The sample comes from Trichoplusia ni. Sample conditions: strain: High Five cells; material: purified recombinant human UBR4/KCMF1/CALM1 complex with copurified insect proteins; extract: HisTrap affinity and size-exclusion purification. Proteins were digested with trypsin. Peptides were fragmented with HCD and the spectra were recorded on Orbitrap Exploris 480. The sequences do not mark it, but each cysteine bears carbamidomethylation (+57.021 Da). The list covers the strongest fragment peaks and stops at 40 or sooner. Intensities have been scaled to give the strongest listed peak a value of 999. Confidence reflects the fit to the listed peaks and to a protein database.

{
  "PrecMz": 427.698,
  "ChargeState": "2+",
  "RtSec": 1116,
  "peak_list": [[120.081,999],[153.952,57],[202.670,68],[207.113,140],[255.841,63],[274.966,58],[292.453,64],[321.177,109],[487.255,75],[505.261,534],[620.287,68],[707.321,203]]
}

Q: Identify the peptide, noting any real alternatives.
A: FSDPSSSK
Certainty: secure, 99%

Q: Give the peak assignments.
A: 120.08 [F immonium] | 207.11 [a2] | 321.18 [y3] | 487.26 [y5-H2O] | 505.26 [y5] | 620.29 [y6] | 707.32 [y7]

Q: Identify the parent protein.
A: Conserved oligomeric Golgi complex subunit 1 (LOC113503349, A0A7E5WK17), residues 307 to 314.

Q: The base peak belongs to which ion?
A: That's F immonium at m/z 120.081, in other words the immonium ion of phenylalanine.